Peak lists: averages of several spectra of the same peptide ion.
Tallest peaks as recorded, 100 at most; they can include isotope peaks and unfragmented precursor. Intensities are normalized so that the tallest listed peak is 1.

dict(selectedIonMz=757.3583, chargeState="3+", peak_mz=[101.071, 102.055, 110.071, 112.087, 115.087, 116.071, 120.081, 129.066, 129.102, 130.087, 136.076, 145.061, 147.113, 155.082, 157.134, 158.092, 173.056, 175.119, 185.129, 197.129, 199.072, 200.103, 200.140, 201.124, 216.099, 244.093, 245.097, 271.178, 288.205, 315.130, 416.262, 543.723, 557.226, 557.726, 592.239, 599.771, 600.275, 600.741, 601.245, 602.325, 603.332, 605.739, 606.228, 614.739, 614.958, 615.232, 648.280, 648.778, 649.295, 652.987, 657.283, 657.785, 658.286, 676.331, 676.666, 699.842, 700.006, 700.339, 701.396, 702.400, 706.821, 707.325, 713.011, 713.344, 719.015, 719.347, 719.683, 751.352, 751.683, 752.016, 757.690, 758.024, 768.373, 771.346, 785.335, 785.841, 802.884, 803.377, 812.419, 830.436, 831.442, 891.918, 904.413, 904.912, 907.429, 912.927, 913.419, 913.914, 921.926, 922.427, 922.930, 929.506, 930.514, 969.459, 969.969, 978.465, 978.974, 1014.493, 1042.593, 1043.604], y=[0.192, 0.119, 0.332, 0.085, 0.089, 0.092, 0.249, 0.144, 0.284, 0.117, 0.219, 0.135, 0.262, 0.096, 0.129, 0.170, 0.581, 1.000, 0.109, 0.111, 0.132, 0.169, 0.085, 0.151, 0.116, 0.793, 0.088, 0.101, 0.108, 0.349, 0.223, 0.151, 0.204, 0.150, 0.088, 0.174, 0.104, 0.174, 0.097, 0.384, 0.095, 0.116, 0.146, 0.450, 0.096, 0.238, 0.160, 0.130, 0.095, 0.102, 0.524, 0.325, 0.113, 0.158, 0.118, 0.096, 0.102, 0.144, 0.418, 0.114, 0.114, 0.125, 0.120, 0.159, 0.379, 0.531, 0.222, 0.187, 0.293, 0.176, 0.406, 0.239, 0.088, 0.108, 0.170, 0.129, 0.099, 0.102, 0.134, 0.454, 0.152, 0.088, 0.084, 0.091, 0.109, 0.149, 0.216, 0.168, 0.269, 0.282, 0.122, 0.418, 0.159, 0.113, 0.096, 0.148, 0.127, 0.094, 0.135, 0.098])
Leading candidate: DGAALGYSHGFNIVEVGEQIR plus a potassium ion in place of a proton (+37.956 Da), site not determined
How sure: 90%
Other contenders: none
Source protein: Ketol-acid reductoisomerase (NADP(+)) (ilvC, P05793) | Position in protein: 124-144 | Taxon: Escherichia coli
Fragment assignments: 101.071 [Imm-Q] | 102.055 [Imm-E] | 110.071 [Imm-H] | 112.087 [Imm-R-NH3] | 120.081 [Imm-F] | 136.076 [Imm-Y] | 158.092 [y1-NH3] | 175.119 [y1] | 200.103 [int. GAA] | 271.178 [y2-NH3] | 288.205 [y2] | 315.130 [int. GEQ] | 416.262 [y3] | 602.325 [y5] | 603.332 [y5 isotope] | 605.739 [b12-H2O(2+)] | 606.228 [b12-NH3(2+)] | 614.739 [b12(2+)] | 615.232 [b12(2+) isotope] | 701.396 [y6] | 702.400 [y6 isotope] | 751.352 [parent-H2O(3+)] | 751.683 [parent-NH3(3+)] | 752.016 [parent-NH3(3+) isotope] | 785.335 [b15(2+)] | 785.841 [b15(2+) isotope] | 812.419 [y7-H2O] | 830.436 [y7] | 831.442 [y7 isotope] | 929.506 [y8] | 930.514 [y8 isotope] | 1042.593 [y9] | 1043.604 [y9 isotope]

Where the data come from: Sample origin: Escherichia coli. Spectra were acquired by HCD fragmentation.